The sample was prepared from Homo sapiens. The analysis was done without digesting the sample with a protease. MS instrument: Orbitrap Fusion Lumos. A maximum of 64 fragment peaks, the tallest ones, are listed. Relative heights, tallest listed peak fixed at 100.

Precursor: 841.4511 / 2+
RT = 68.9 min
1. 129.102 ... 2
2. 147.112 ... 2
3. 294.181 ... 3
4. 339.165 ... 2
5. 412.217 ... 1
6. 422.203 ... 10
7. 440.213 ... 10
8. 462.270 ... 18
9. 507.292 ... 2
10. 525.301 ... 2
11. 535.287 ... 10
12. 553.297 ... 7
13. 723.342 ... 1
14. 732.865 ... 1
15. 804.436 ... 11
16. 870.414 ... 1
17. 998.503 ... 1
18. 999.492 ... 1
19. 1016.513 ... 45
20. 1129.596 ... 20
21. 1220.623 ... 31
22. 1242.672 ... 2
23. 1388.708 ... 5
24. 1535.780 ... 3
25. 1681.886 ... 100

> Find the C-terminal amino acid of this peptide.
Lysine (K).

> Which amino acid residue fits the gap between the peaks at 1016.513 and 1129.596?
Subtraction gives 113.083, which matches the residue mass of leucine or isoleucine (L/I) (113.084).

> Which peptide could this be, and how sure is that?
[Gln->pyro-Glu]-QLNTILPDARDPAFK - near certain, 99%

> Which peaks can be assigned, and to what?
129.10 (y1-H2O+), 147.11 (y1+), 294.18 (y2+), 339.17 (b3+), 412.22 (a4+), 422.20 (b4-H2O+), 440.21 (b4+), 462.27 (y4+), 525.30 (a5+), 535.29 (b5-H2O+), 553.30 (b5+), 804.44 (y7+), 998.50 (y9-H2O+), 999.49 (y9-NH3+), 1016.51 (y9+), 1129.60 (y10+), 1220.62 (b11+), 1242.67 (y11+), 1388.71 (b13+), 1535.78 (b14+), 1681.89 (precursor+)

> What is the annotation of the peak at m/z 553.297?
Identity of m/z 553.297: b5+ - the first 5 residues (QLNTI), charge 1+.

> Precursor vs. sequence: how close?
The error is +2.5 ppm, given a calculated m/z of 841.4490.

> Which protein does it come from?
Lysosome-associated membrane glycoprotein 1 (LAMP1, P11279), residues 305 to 319.